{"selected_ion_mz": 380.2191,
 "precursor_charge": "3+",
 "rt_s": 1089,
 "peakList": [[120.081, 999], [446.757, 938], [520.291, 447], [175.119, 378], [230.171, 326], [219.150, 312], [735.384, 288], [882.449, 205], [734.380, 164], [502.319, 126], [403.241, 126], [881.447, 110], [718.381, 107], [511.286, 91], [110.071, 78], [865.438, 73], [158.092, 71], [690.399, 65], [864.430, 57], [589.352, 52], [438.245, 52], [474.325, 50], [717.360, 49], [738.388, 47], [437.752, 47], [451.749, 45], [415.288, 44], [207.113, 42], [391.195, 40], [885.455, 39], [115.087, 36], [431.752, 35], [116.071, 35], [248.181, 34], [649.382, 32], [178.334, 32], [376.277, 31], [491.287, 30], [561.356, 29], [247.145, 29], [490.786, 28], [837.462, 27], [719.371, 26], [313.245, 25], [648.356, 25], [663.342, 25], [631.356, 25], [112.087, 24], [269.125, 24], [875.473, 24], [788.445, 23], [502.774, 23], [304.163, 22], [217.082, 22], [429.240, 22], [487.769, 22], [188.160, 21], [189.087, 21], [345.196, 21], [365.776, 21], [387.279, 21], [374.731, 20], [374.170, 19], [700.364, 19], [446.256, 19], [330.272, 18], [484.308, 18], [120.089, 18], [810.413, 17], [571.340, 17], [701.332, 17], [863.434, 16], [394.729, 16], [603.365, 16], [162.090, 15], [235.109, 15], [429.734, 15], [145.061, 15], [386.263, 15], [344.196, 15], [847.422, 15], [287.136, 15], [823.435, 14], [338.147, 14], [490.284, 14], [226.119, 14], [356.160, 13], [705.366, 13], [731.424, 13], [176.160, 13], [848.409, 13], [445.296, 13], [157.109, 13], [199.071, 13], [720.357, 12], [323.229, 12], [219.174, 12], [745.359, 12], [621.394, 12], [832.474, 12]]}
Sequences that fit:
#1 VFSGK(tmt)SER (0.99)
Mods: a TMT 6/10/11-plex tag on K5 | Elemental formula: C47[13C]4H84N13[15N]O15 | Precursor mass error: +0.8 ppm | Bond coverage: 7 of 7 | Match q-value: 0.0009 | From protein: Heterogeneous nuclear ribonucleoprotein L (HNRNPL, P14866) | Position in protein: 534-541 | Organism: Homo sapiens
Fragment assignments:
Imm-R-NH3 112.09
Imm-F 120.08
internal SG 145.06
y1-H2O 157.11
y1-NH3 158.09
y1 175.12
internal SE-CO 189.09
internal SE-H2O 199.07
internal FS-CO 207.11
internal SE 217.08
a2 219.15
tag ion 230.17
internal FS 235.11
b2 247.15
y2-NH3 287.14
y2 304.16
y3-NH3 374.17
b5^2 374.73
b4 391.20
y5-NH3^2 394.73
y5^2 403.24
internal GK(tmt) 415.29
y6-H2O^2 437.75
y6-NH3^2 438.25
internal K(tmt)S 445.30
y6^2 446.76
internal SGK(tmt)-H2O 484.31
internal SGK(tmt) 502.32
y7-H2O^2 511.29
y7^2 520.29
internal SGK(tmt)S 589.35
b5-NH3 731.42
y5-NH3 788.45
y6-NH3 875.47

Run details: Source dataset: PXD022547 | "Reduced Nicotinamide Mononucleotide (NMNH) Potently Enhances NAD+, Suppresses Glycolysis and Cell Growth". This sample is of Homo sapiens origin. Sample conditions: material: cultured cells. For digestion, trypsin was used. For these measurements the instrument was Orbitrap Fusion Lumos and fragmentation was done by HCD.